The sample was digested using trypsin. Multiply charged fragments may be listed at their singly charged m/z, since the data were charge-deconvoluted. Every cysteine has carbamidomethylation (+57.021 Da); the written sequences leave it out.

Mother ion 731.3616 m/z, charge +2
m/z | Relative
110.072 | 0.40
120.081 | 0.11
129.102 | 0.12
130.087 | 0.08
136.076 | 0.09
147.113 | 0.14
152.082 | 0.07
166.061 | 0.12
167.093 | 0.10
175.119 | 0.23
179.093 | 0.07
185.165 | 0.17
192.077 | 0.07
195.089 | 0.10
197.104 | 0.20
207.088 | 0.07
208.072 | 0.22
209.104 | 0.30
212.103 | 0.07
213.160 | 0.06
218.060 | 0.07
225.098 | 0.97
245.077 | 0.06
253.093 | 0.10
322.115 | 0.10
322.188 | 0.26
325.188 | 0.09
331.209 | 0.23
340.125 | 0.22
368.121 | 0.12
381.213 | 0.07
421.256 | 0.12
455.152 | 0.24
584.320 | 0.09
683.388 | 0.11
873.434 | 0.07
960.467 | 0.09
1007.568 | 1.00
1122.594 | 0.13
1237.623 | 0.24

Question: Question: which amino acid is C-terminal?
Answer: The residue is arginine (R).

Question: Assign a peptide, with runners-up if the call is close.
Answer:
* SHDDPNIVYVFR | confident

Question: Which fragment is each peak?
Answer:
y1+	175.119
y2+	322.188
y3+	421.256
y4+	584.320
y5+	683.388
y8+	1007.568
y9+	1122.594
y10+	1237.623
b2+	225.098
b3+	340.125
b4+	455.152
b2-H2O+	207.088
b3-H2O+	322.115
a2+	197.104
internal IV-CO	185.165
internal PN	212.103
internal IV	213.160
internal HD	253.093
internal PNI	325.188
internal HDD	368.121
imm(H)	110.072
imm(F)	120.081
imm(Y)	136.076

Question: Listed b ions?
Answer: b2, b3 and b4.

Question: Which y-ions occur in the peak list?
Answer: y1, y2, y3, y4, y5, y8, y9 and y10.

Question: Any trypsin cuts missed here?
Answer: Missed cleavages: none.

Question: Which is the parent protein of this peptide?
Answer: SFRICE_007016 (LOC118269277, A0A2H1VDE7, Spodoptera frugiperda), residues 265 to 276.